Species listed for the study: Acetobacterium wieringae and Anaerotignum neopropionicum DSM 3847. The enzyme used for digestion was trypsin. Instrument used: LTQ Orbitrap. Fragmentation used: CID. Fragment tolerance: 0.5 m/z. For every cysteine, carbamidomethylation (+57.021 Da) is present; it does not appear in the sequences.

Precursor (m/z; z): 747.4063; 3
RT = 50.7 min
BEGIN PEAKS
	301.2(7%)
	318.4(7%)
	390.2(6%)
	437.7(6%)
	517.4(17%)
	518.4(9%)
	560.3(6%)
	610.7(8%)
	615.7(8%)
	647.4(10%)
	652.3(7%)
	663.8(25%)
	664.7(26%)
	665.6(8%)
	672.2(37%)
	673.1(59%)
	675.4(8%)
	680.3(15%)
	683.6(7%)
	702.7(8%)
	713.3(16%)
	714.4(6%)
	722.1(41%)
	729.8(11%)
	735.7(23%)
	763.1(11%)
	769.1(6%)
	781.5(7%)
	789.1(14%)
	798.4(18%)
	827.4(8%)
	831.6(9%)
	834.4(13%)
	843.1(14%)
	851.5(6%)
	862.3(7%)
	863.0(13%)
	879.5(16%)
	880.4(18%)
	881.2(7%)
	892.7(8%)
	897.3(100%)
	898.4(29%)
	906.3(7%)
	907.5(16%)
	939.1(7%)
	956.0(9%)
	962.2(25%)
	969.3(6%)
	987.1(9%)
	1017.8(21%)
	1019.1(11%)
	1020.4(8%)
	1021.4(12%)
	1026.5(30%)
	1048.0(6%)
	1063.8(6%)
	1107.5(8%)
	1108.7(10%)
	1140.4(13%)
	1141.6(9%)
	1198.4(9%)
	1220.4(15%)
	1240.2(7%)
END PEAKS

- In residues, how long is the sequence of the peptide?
  The peptide has 20 residues.

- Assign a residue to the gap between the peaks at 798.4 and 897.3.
  The distance between the peaks is 98.9, which fits the residue mass of valine (V), 99.1.

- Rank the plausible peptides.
  ISNIQELVPLLEQVM[+15.9949]QANGK - 99%

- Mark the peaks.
  301.2 y3-17, 517.4 y5, 610.7 b11(2+), 672.2 y12(2+), 675.4 b12(2+), 722.1 y13(2+), 763.1 y7, 781.5 b7-17, 789.1 b14(2+), 798.4 b7, 843.1 y15(2+), 879.5 b8-18, 880.4 b8-17, 881.2 b8-17 iso1, 897.3 b8, 898.4 b8 iso1, 907.5 y16(2+), 962.2 b17(2+), 1020.4 y9, 1107.5 b10

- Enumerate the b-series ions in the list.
  b7, b8, b10, b11, b12, b14 and b17.

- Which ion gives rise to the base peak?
  m/z 897.3 = b8; the first 8 residues (ISNIQELV), charge 1+.